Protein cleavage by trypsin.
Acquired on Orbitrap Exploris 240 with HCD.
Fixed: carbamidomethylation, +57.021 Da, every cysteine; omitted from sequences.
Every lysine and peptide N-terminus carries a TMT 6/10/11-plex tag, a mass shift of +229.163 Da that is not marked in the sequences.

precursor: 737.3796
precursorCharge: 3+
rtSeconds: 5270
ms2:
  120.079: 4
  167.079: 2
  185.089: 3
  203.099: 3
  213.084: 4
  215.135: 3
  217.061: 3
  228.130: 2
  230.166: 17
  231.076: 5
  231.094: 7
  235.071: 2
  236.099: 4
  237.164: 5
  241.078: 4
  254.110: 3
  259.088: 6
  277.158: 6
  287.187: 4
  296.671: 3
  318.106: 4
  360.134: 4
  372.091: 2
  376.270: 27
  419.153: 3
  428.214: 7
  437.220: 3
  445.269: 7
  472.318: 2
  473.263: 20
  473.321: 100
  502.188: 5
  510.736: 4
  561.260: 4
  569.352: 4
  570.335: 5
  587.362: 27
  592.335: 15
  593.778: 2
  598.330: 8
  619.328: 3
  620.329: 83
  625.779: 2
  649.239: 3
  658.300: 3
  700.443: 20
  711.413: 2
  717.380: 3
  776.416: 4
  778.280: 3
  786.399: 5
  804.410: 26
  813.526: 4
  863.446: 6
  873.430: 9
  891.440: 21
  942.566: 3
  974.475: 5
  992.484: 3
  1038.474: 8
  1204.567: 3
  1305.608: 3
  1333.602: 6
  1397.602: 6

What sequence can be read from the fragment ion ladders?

The neutral mass calculated from the precursor m/z 737.3796 and charge 3+ is 2209.117 Da.

With water plus a proton (19.018) as the starting point, the y ladder from the C-terminus reads:
y1 376.270: +357.252 = K(+229.16)
y2 473.321: +97.051 = P
y3 587.362: +114.041 = N
y4 700.443: +113.081 = L/I
y5 813.526: +113.083 = L/I
y6 942.566: +129.040 = E
What is left from the last y ion to MH+: 1267.56 = a gap, not read here

The b ladder begins at 1.007 (a proton) and is read from the N-terminus:
b1 287.187: +286.180 = G with the terminal +229.16
b2 473.263: +186.076 = W
b3 620.329: +147.066 = F
b4 717.380: +97.051 = P
b5 804.410: +87.030 = S
b6 891.440: +87.030 = S
b7 1038.474: +147.034 = M(+15.99)
b ion 1397.602: +359.128 = a gap, not read here

Given the precursor mass, the b ion at 1038.474 and the y ion at 942.566 break bonds that are 230.09 apart: a gap that could be E + T, or M + V

These singly charged ions give only part of the sequence: GWFPSSM[Oxidation][230.09]ELLNPK. L stands for leucine or isoleucine, which have the same mass.

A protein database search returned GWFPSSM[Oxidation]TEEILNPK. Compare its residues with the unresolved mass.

TE accounts for the 230.09 gap (calc. 230.090).
The peptide's calculated mass is 2209.149 Da.

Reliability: 0.99
Matched peaks:
120.079  F immonium
167.079  int. PS-H2O
185.089  int. PS
203.099  int. TE-CO
213.084  int. TE-H2O
217.061  int. SM[Oxidation]-H2O
228.130  int. LN
230.166  tag ion
231.094  int. TE
235.071  int. SM[Oxidation]
237.164  y2^2+
241.078  int. EE-H2O
259.088  int. EE
287.187  b1
360.134  int. TEE
376.270  y1
419.153  int. PSSM[Oxidation]
445.269  a2
473.263  b2
473.321  y2
569.352  y3-H2O
570.335  y3-NH3
587.362  y3
592.335  a3
620.329  b3
649.239  int. PSSM[Oxidation]TE
700.443  y4
717.380  b4
776.416  a5
786.399  b5-H2O
804.410  b5
813.526  y5
863.446  a6
873.430  b6-H2O
891.440  b6
942.566  y6
974.475  b7-CH4SO
1038.474  b7
1204.567  b9-CH4SO
1333.602  b10-CH4SO
1397.602  b10